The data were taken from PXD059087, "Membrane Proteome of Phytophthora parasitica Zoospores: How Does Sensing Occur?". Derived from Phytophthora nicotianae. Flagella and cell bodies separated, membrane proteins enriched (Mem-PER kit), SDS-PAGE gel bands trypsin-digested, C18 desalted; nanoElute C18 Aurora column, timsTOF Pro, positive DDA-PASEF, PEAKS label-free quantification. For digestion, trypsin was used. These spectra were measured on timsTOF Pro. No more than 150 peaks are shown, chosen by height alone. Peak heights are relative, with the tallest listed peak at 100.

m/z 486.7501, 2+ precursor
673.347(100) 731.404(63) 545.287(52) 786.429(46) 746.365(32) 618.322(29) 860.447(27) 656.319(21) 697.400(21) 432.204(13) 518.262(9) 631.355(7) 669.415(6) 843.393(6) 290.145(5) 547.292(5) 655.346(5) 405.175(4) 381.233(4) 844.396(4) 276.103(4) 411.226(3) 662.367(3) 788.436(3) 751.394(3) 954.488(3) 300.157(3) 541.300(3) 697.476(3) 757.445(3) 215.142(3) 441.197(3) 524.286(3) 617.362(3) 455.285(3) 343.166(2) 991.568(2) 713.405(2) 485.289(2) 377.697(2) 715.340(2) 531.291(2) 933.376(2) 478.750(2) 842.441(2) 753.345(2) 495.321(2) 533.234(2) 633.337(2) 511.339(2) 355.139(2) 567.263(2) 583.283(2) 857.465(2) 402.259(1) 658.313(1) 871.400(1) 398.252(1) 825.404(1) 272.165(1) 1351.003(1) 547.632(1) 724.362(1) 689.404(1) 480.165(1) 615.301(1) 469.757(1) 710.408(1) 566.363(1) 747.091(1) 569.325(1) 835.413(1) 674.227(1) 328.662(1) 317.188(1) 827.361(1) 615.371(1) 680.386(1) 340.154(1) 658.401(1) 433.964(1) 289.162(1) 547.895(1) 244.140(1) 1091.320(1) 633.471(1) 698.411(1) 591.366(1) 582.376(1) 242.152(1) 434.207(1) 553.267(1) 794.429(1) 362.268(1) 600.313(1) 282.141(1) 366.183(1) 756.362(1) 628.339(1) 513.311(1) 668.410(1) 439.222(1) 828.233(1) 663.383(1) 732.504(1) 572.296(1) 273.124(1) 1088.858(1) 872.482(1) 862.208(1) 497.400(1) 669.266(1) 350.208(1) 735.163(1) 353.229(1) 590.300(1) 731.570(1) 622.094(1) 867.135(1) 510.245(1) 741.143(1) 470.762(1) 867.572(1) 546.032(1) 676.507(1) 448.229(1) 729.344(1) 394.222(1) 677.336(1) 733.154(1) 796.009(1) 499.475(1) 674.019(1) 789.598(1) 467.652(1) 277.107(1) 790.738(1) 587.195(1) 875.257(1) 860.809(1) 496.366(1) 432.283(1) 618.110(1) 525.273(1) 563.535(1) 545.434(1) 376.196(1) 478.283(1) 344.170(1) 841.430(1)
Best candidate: DALQLRPC(cam) [0.99]
Formula: C40H69N13O13S; Theoretical neutral mass: 971.4859 Da; Mass error: -0.2 ppm; Explained intensity: 44%; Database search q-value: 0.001; Measured neutral mass: 971.486 Da; Peptide ends: one end was not made by the enzyme
Peaks accounted for: 242.152 -> internal LQ | 272.165 -> a(3) | 276.103 -> y(2) | 277.107 -> y(2) isotope | 282.141 -> b(3)-H2O | 300.157 -> b(3) | 328.662 -> y(5)-NH3++ | 398.252 -> internal QLR | 432.204 -> y(3) | 511.339 -> internal LQLR | 541.300 -> b(5) | 545.287 -> y(4) | 656.319 -> y(5)-NH3 | 673.347 -> y(5) | 697.400 -> b(6) | 786.429 -> y(6) | 857.465 -> y(7)